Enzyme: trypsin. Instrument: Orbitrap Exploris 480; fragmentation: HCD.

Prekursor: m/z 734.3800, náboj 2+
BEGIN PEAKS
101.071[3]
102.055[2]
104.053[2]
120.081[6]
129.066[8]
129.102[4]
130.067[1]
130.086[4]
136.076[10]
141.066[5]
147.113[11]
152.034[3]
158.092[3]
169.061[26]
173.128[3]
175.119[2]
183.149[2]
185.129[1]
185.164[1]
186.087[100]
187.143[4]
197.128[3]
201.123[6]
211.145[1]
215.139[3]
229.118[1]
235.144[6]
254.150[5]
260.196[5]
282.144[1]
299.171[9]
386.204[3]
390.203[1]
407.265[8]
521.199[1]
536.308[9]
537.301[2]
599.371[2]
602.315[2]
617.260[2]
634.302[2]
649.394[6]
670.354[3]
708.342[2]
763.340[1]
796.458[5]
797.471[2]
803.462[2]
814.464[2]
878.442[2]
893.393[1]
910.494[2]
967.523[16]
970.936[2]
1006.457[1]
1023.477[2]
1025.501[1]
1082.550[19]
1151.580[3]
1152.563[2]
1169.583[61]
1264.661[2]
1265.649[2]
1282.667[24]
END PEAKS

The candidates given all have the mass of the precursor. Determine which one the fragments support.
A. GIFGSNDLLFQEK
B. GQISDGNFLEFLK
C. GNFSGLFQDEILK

B
Matched b and y ions per candidate: 1 for A, 13 for B and 2 for C.

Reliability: firm
Explained peaks:
b2: 186.087
y10: 1169.583
b2-NH3: 169.061
y11: 1282.667
y9: 1082.550
y8: 967.523
y1: 147.113
b3: 299.171
y4: 536.308
y3: 407.265
internal-IS: 201.123
y5: 649.394
imm. F: 120.081
y6: 796.458
y2: 260.196
y1-H2O: 129.102
y1-NH3: 130.086
internal-IS-CO: 173.128
a2: 158.092
y10-H2O: 1151.580
imm. Q: 101.071
b4: 386.204
y10-NH3: 1152.563
imm. E: 102.055
y11-NH3: 1265.649
y11-H2O: 1264.661
b3-NH3: 282.144
internal-FLE: 390.203